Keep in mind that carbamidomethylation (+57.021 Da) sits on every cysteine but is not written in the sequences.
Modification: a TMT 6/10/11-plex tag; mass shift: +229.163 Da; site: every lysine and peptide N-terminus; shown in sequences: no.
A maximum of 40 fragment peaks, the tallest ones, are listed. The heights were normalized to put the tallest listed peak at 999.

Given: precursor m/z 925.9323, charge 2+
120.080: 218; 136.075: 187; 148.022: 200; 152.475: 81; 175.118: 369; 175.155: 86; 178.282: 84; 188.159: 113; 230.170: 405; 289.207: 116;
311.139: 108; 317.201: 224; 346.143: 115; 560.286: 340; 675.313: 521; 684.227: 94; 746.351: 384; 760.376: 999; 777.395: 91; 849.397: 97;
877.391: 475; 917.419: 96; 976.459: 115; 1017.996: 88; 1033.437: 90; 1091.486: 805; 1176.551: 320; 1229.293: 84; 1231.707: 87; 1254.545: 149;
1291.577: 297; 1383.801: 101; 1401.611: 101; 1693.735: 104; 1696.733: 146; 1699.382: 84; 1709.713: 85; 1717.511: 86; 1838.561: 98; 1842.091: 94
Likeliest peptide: SQDDAMVDYFFQR (very high, 99%)
PTMs: only the fixed ones; Formula: C79[13C]4H120N19[15N]O26S; Calculated mass: 1849.8508 Da; Share of listed intensity explained: 77%; Bonds covered: 10 of 12; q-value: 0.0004; Order not fixed by the main ion series: Q2-D3, F11-Q12
Fragment ions: 175.118 y1, 760.376 y5, 1176.551 y9, 1291.577 y10, 317.201 b1, 560.286 b3, 675.313 b4, 746.351 b5, 877.391 b6, 976.459 b7, 1091.486 b8, 1254.545 b9, 1401.611 b10, 289.207 a1, 849.397 a6, 917.419 precursor-NH3^2, 311.139 int YF, 346.143 int MVD, 120.080 immonium F, 136.075 immonium Y, 230.170 tag ion

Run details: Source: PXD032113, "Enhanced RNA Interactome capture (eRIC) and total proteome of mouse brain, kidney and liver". Taxonomy: Mus musculus. Sample details: strain: C57BL/6J; genotype: wild type. The proteins had been digested by trypsin. Mass spectrometer used: Orbitrap Fusion Lumos.